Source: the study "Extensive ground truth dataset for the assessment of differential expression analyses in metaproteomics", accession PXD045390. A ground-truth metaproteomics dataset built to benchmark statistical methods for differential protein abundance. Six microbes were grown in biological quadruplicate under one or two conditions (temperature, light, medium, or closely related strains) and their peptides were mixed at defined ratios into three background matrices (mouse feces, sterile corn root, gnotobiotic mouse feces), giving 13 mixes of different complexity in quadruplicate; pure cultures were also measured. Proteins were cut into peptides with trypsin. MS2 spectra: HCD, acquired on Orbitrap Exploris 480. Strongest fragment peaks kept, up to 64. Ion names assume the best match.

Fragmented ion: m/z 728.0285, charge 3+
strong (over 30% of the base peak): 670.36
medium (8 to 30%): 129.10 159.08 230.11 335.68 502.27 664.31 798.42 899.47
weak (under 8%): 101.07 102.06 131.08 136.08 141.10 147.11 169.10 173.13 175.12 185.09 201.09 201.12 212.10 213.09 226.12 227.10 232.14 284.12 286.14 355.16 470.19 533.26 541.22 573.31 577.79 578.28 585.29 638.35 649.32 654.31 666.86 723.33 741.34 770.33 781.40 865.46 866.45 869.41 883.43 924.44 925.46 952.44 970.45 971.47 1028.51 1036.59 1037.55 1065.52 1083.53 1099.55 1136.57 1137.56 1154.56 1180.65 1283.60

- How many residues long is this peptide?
  22 amino acid residues.

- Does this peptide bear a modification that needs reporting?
  No modifications to list.

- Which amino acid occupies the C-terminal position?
  R (arginine).

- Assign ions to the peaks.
  175.12: y1, 232.14: y2, 502.27: y5, 573.31: y6, 670.36: y7, 335.68: y7^2, 798.42: y8, 899.47: y9, 1028.51: y10, 1099.55: y11, 159.08: b2, 230.11: b3, 770.33: b8, 883.43: b9, 970.45: b10, 1083.53: b11, 1154.56: b12, 781.40: y8-NH3, 212.10: b3-H2O, 952.44: b10-H2O, 1065.52: b11-H2O, 1136.57: b12-H2O, 131.08: a2, 141.10: internal AP-CO, 169.10: internal AP, 173.13: internal LS-CO, 201.09: internal AE, 201.12: internal LS, 226.12: internal PQ, 355.16: internal PQE, 470.19: internal PQED, 654.31: internal PQEDAL, 101.07: Q immonium, 102.06: E immonium

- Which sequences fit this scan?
  SAAPQEDALSLAETQPAGNVGR
Match confidence: 0.99
Other candidates: none

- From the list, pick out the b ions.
  b2, b3, b8, b9, b10, b11 and b12.

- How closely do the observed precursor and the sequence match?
  The calculated m/z comes out at 728.0293, for an error of -1.2 ppm.

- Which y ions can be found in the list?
  y1, y2, y5, y6, y7, y8, y9, y10 and y11.

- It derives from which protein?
  Two-component response regulator transcriptional regulatory protein (RL1441, Q1MJC4, Rhizobium johnstonii), residues 2 to 23 (shared; other genes: 2).